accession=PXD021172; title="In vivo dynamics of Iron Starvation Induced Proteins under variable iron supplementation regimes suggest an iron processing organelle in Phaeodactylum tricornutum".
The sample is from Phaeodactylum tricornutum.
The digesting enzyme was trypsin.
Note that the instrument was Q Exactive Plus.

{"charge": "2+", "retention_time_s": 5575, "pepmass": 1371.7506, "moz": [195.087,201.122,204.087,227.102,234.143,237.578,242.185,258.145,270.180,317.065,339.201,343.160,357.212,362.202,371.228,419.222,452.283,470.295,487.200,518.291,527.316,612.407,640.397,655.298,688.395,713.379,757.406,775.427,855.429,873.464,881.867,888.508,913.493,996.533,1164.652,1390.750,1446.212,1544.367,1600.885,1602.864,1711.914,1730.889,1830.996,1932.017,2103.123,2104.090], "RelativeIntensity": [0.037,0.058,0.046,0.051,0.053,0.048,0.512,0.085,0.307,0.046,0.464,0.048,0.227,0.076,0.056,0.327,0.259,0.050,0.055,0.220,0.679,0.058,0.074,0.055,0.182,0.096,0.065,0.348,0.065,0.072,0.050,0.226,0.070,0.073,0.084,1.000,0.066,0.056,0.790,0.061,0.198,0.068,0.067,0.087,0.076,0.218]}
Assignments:
- 234.143: y2 +SK
- 362.202: y4 +GA
- 419.222: y5 +G
- 518.291: y6 +V
- 688.395: y8 +GL
- 775.427: y9 +S
- 888.508: y10 +L
- 1164.652: y12 +YI
- 1390.750: y14 +PE
- 1600.885: y16 +PI
- 270.180: b2 +[Carbamidomethyl]-VI
- 357.212: b3 +S
- 470.295: b4 +L
- 527.316: b5 +G
- 640.397: b6 +I
- 913.493: b9 +GDT
- 1711.914: y17-NH3
- 339.201: b3-H2O
- 452.283: b4-H2O
- 996.533: b10-H2O
- 242.185: a2
- 612.407: a6
- 201.122: internal IS
- 227.102: internal PE
- 258.145: internal SLG
- 343.160: internal GIGD
- 371.228: internal ISLG
- 713.379: internal PIPEYI
Best candidate: [Carbamidomethyl]-VISLGIGDTTQPIPEYILSGLVGGASK (75%)